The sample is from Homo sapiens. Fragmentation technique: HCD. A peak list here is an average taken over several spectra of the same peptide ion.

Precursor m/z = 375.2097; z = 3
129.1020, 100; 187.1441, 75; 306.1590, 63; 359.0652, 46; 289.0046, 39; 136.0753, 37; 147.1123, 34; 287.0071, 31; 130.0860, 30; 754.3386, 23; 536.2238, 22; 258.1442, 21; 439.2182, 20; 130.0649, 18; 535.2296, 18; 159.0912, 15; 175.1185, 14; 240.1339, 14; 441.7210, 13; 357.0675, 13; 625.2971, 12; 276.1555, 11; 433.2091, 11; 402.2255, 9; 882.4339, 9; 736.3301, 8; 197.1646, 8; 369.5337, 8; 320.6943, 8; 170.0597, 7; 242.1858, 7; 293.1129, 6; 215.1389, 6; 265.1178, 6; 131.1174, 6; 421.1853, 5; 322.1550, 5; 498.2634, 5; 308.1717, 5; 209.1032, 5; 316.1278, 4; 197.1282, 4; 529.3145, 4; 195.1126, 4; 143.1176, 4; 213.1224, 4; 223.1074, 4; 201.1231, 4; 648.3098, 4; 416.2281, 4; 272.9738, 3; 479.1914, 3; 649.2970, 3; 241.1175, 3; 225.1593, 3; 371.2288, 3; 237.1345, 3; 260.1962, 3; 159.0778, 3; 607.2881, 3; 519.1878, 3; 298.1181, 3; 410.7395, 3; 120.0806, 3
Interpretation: KIKEWYEK
Confidence in the match: 99%
Formula: C54H82N12O14
Backbone bonds with an ion: 7 of 7
Residues whose order the peaks leave open: none
Annotated peaks:
129.1020, 100 <y1-H2O>; 187.1441, 75 <unassigned>; 306.1590, 63 <unassigned>; 359.0652, 46 <unassigned>; 289.0046, 39 <unassigned>; 136.0753, 37 <Imm-Y>; 147.1123, 34 <y1>; 287.0071, 31 <unassigned>; 130.0860, 30 <y1-NH3>; 754.3386, 23 <y5>; 536.2238, 22 <unassigned>; 258.1442, 21 <y2-H2O>; 439.2182, 20 <y3>; 130.0649, 18 <unassigned>; 535.2296, 18 <unassigned>; 159.0912, 15 <Imm-W>; 175.1185, 14 <unassigned>; 240.1339, 14 <unassigned>; 441.7210, 13 <y6^2>; 357.0675, 13 <unassigned>; 625.2971, 12 <y4>; 276.1555, 11 <y2>; 433.2091, 11 <y6-NH3^2>; 402.2255, 9 <unassigned>; 882.4339, 9 <y6>; 736.3301, 8 <y5-H2O>; 197.1646, 8 <unassigned>; 369.5337, 8 <precursor-NH3^3>; 320.6943, 8 <unassigned>; 170.0597, 7 <unassigned>; 242.1858, 7 <b2>; 293.1129, 6 <unassigned>; 215.1389, 6 <unassigned>; 265.1178, 6 <unassigned>; 131.1174, 6 <unassigned>; 421.1853, 5 <unassigned>; 322.1550, 5 <unassigned>; 498.2634, 5 <y7^2>; 308.1717, 5 <unassigned>; 209.1032, 5 <unassigned>; 316.1278, 4 <unassigned>; 197.1282, 4 <unassigned>; 529.3145, 4 <unassigned>; 195.1126, 4 <unassigned>; 143.1176, 4 <unassigned>; 213.1224, 4 <unassigned>; 223.1074, 4 <unassigned>; 201.1231, 4 <unassigned>; 648.3098, 4 <unassigned>; 416.2281, 4 <unassigned>; 272.9738, 3 <unassigned>; 479.1914, 3 <EWY internal>; 649.2970, 3 <unassigned>; 241.1175, 3 <unassigned>; 225.1593, 3 <b2-NH3>; 371.2288, 3 <IKE internal>; 237.1345, 3 <unassigned>; 260.1962, 3 <unassigned>; 159.0778, 3 <unassigned>; 607.2881, 3 <y4-H2O>; 519.1878, 3 <unassigned>; 298.1181, 3 <unassigned>; 410.7395, 3 <unassigned>; 120.0806, 3 <unassigned>